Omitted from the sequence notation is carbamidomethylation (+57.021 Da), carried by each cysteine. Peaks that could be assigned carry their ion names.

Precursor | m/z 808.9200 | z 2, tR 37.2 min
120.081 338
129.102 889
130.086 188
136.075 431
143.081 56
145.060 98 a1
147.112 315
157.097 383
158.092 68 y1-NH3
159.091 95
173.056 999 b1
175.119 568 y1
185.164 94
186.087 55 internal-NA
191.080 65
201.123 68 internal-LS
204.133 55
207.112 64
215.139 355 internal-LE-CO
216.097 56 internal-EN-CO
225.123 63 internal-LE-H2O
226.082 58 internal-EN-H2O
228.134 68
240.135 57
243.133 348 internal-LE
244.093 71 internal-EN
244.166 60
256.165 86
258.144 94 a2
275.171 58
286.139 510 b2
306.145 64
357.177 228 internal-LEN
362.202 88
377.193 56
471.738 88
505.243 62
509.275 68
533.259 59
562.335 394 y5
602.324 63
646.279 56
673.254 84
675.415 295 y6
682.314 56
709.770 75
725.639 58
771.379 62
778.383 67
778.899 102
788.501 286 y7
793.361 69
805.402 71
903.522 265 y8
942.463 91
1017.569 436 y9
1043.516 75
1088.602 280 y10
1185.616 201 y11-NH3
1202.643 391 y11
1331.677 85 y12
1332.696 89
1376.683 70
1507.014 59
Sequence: [+43.0058]-ELENANDLLSATKR
Conf.: 0.90
Modifications: carbamylation on the N-terminus | Formula: C66H113N21O26 | Monoisotopic mass: 1615.8166 Da | Explained intensity: 56% | Bonds covered: 10 of 13 | Measured neutral mass: 1615.825 Da | Order not shown by the fragments: S10-K13

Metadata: The biological source of the sample is Homo sapiens. Recorded for this sample: material: lung tissue; clinical group: lung squamous cell carcinoma tumor; method: label-free LC-MS/MS, Q Exactive, basic reversed-phase fractionation; fraction: bRPLC fraction 11. The proteins were cleaved with trypsin. These are HCD spectra.